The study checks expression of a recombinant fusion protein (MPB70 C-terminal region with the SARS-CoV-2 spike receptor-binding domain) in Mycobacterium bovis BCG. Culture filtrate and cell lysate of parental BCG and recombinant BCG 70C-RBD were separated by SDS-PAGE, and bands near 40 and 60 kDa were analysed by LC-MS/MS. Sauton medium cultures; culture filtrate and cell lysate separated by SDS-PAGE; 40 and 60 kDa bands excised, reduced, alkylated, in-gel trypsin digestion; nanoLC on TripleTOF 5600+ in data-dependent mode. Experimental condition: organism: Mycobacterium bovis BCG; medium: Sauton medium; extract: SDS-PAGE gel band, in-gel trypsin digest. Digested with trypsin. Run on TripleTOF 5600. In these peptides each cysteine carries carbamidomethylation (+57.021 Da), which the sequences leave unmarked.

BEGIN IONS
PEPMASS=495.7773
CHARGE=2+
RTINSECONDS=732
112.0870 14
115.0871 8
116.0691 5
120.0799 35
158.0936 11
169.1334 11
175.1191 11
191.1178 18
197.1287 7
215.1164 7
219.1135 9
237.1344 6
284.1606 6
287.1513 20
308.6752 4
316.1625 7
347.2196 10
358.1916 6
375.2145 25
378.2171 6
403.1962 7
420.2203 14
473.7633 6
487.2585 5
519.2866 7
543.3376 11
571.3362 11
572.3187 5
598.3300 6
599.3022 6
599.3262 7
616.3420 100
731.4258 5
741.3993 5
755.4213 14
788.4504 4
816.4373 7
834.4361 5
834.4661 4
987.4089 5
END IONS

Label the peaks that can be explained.
175.12 [y1], 420.22 [y4], 519.29 [y5], 616.34 [y6], 308.68 [y6^2], 219.11 [b2], 375.21 [b3], 571.34 [b5], 816.44 [b8], 158.09 [y1-NH3], 215.12 [y2-NH3], 316.16 [y3-NH3], 403.20 [y4-NH3], 598.33 [y6-H2O], 755.42 [y7-NH3], 358.19 [b3-NH3], 741.40 [b7-H2O], 191.12 [a2], 347.22 [a3], 543.34 [a5], 788.45 [a8], 169.13 [internal-PV-CO], 197.13 [internal-PV], 284.16 [internal-PVS], 112.09 [R-NH3 immonium], 120.08 [F immonium]

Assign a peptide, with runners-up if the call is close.
AFRPVSTGR [firm, 99%]

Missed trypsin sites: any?
No site was missed.

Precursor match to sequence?
Calculation gives m/z 495.7776, hence an error of -0.6 ppm.

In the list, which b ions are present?
b2, b3, b5 and b8.